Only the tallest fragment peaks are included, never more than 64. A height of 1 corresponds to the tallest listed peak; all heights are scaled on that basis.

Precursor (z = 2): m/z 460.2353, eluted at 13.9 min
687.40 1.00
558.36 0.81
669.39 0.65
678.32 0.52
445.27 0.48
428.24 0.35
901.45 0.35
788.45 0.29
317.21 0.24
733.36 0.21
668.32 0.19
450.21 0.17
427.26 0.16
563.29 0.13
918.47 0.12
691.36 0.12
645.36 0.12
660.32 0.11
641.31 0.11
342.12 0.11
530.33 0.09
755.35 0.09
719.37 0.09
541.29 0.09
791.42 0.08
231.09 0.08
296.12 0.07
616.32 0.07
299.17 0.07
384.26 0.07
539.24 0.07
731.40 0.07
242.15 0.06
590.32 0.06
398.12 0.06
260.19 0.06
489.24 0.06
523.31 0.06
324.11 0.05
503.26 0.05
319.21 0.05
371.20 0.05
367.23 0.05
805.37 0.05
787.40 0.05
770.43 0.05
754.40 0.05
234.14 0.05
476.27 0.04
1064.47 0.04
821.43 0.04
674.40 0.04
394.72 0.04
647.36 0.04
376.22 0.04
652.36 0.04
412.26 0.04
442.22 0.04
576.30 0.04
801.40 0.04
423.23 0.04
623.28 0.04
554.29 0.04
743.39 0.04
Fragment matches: 234.14 is y2, 242.15 is b2, 450.21 is y4, 563.29 is y5, 660.32 is y6-H2O, 668.32 is b6-H2O, 678.32 is y6, 755.35 is b7-H2O
Match: QLDLTDSK
Estimated confidence: 0.99
Monoisotopic mass: 918.4658 Da; Explained intensity: 15%; Bond coverage: 4 of 7; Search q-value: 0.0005; Protein match: CS domain-containing protein (PDIGIT_LOCUS809, A0A9W4U2E1); Position in protein: 39-46; Organism: Periconia digitata; Precursor neutral mass: 918.456 Da

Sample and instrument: The origin of the sample is Periconia digitata. The sample: strain: Y3 (CNCM I-4278); material: mycelium. Protease: trypsin. Acquisition instrument: timsTOF Pro.